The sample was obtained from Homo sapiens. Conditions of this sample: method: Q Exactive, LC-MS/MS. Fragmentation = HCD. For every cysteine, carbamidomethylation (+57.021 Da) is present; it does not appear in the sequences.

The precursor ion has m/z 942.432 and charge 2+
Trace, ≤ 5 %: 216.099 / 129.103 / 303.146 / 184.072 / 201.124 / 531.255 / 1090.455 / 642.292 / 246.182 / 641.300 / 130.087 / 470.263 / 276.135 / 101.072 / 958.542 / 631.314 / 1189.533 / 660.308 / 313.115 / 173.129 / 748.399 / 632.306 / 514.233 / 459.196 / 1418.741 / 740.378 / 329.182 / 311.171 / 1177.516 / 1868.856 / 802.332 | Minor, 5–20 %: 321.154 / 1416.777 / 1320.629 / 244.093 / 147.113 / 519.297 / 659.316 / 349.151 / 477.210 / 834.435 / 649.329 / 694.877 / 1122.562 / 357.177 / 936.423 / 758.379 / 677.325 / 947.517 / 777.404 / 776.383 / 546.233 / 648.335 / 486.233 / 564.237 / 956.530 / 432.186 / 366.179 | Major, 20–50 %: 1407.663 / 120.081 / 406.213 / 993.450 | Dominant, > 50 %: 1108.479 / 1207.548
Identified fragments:
y1 +K 147.11
y2 +V 246.18
y3 +C 406.21
y4 +I 519.30
y5 +E 648.34
y7 +CQ 936.42
y8 +G 993.45
y10 +VN[Deamidated] 1207.55
y11 +I 1320.63
y12 +S 1407.66
b4 349.15
b5 +Q 477.21
b6 +S 564.24
b7 +I 677.33
b11 1108.48
y1-18 129.10
y1-17 130.09
y5-17 631.31
y10-18 1189.53
b3-18 184.07
b5-18 459.20
b6-18 546.23
b7-18 659.32
b8-18 758.38
b11-18 1090.46
a4 321.15
a7 649.33
int SI-28 173.13
int SI 201.12
int QS 216.10
int FQ 276.14
int QSI-18 311.17
int QSI 329.18
Q immonium 101.07
F immonium 120.08
Rank 1: GSGFQSIVN[Deamidated]GCQEICVK [99%]
Monoisotopic mass: 1882.8553 Da
Share of listed intensity explained: 74%
Protein's organism: Homo sapiens
Precursor neutral mass: 1882.849 Da
Residues the ladder does not order: G1-F4, V8-N9